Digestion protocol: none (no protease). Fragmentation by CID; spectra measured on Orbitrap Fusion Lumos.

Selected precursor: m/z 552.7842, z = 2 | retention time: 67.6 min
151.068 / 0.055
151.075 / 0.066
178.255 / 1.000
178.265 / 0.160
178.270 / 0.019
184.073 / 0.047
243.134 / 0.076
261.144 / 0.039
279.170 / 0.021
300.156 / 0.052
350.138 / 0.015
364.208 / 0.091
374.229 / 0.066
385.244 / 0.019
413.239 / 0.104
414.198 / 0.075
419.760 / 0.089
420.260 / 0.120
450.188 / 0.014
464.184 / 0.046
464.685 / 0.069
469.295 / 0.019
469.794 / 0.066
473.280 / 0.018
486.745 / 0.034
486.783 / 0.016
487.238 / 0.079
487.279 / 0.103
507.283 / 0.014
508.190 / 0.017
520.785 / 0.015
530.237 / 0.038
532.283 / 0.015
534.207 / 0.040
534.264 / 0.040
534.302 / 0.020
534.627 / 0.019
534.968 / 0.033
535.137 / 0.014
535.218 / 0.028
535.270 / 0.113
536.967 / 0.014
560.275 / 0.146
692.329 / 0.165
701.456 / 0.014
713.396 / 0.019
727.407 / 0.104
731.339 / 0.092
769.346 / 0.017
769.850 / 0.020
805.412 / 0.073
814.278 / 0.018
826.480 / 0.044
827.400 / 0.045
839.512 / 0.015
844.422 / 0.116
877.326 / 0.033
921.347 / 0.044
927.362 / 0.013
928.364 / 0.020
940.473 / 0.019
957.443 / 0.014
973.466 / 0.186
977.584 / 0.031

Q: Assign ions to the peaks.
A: {"y(2)": 261.144, "y(3)": 374.229, "y(6)": 692.329, "y(7)": 805.412, "b(3)": 300.156, "b(4)": 413.239, "b(5)": 560.275, "b(7)": 731.339, "b(8)": 844.422, "b(9)": 973.466, "y(2)-H2O": 243.134, "b(8)-NH3": 827.400, "a(4)": 385.244, "a(5)": 532.283, "prec-CH4SO^2": 520.785, "int(GNIE)": 414.198}

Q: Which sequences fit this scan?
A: GEIIM(ox)GNIEL
Posterior probability: 99%

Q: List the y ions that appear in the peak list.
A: y2, y3, y6 and y7.

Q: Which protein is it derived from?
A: ATP-dependent RNA helicase DDX3X (DDX3X, O00571), residues 188 to 197 (other genes whose proteins hold it: 1).